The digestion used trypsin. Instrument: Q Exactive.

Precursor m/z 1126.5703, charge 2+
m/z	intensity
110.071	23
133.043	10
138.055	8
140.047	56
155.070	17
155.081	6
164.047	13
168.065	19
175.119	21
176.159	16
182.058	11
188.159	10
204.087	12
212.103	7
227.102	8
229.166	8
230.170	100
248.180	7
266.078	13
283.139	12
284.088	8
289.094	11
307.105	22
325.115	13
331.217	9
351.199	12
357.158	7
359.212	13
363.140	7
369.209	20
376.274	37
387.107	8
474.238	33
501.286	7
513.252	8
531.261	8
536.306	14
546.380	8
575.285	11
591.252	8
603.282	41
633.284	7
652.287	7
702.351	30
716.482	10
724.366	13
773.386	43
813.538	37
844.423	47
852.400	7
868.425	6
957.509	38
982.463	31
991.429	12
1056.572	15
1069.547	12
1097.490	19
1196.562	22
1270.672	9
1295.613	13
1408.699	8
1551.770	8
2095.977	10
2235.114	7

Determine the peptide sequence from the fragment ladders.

Precursor: m/z 1126.5703; charge: 2+; neutral mass: 2251.126 Da.

y ladder (C-terminus first), start = water + proton (19.018):
y1 376.274: +357.256 = K(+229.16)
y2 536.306: +160.032 = C(+57.02)
y4 724.366: +188.060 = a mass that would fit G + M, or S + T
y6 868.425: +144.059 = a mass that would fit G + S
y7 982.463: +114.038 = N
y8 1097.490: +115.027 = D
y9 1196.562: +99.072 = V
y11 1408.699: +212.137 = a mass that would fit L/I + V
End of the y ladder to MH+: 843.43 = a gap that this step does not resolve

Series: b; read from: N-terminus; start: a proton (1.007):
b1 359.212: +358.205 = E with the terminal +229.16
b2 474.238: +115.026 = D
b3 603.282: +129.044 = E
b4 702.351: +99.069 = V
b5 773.386: +71.035 = A
b6 844.423: +71.037 = A
b7 957.509: +113.086 = L/I
b8 1056.572: +99.063 = V
b10 1270.672: +214.100 = a mass that would fit D + V

Partial sequence: [TMT6plex]-EDEVAALVVDN[gap 144.059][gap 188.060]C[Carbamidomethyl]K[TMT6plex]. Any L could be I.

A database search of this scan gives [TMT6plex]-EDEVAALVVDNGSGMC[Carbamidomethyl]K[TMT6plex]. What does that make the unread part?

GS weighs 144.053, for the gap of 144.059.
GM weighs 188.062, for the gap of 188.060.
Total: 2251.123 Da calculated, 2251.126 Da from the precursor.

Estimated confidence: 99%
Fragment annotation: 133.043 = imm. C(cam), 230.170 = intact tag, 331.217 = a1, 359.212 = b1, 376.274 = y1, 474.238 = b2, 536.306 = y2, 575.285 = a3, 603.282 = b3, 702.351 = b4, 724.366 = y4, 773.386 = b5, 844.423 = b6, 868.425 = y6, 957.509 = b7, 982.463 = y7, 1056.572 = b8, 1097.490 = y8, 1196.562 = y9, 1270.672 = b10, 1408.699 = y11